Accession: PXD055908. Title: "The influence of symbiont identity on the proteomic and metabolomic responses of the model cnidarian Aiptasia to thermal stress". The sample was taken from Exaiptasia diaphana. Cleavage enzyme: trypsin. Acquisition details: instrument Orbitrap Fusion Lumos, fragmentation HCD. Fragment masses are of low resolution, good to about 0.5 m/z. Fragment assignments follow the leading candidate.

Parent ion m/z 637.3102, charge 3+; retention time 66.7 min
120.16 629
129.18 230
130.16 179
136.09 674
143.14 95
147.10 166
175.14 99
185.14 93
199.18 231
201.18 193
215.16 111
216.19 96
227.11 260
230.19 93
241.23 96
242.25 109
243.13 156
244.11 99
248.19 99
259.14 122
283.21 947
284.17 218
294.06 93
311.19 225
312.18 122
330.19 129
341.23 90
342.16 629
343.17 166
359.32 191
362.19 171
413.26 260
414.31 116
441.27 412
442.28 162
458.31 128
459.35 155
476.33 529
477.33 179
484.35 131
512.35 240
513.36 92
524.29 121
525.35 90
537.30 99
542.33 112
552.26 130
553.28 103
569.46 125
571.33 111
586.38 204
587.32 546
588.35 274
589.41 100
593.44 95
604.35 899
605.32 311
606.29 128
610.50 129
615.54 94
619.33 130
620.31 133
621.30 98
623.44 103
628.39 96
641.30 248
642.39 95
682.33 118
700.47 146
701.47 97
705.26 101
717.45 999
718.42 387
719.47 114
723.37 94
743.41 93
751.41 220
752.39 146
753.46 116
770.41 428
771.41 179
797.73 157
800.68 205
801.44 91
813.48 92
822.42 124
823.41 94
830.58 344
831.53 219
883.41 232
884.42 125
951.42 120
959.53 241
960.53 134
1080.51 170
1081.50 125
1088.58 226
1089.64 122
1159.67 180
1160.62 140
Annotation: [(120.16, "imm. F"), (129.18, "y1-H2O"), (136.09, "imm. Y"), (147.10, "y1"), (230.19, "y2-H2O"), (248.19, "y2"), (283.21, "a2"), (311.19, "b2"), (362.19, "y3"), (458.31, "y4-H2O"), (476.33, "y4"), (477.33, "y4 13C"), (537.30, "b4"), (586.38, "y5-H2O"), (587.32, "y5-NH3"), (588.35, "y5-NH3 13C"), (604.35, "y5"), (605.32, "y5 13C"), (717.45, "y6"), (718.42, "y6 13C"), (723.37, "a6"), (751.41, "b6"), (800.68, "y14²⁺"), (813.48, "y7-NH3"), (822.42, "b7"), (830.58, "y7"), (831.53, "y7 13C"), (951.42, "b8"), (959.53, "y8"), (960.53, "y8 13C"), (1080.51, "b9"), (1081.50, "b9 13C"), (1088.58, "y9"), (1089.64, "y9 13C"), (1159.67, "y10"), (1160.62, "y10 13C")]
Call: FYPEDVAEELIQNNTK
Certainty: 0.99
Mods: none; Molecular formula: C85H128N20O30; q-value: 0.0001; Protein's organism: Exaiptasia diaphana; Neutral mass: 1908.909 Da; Residues the ladder does not order: F1-Y2, P3-E4, D5-V6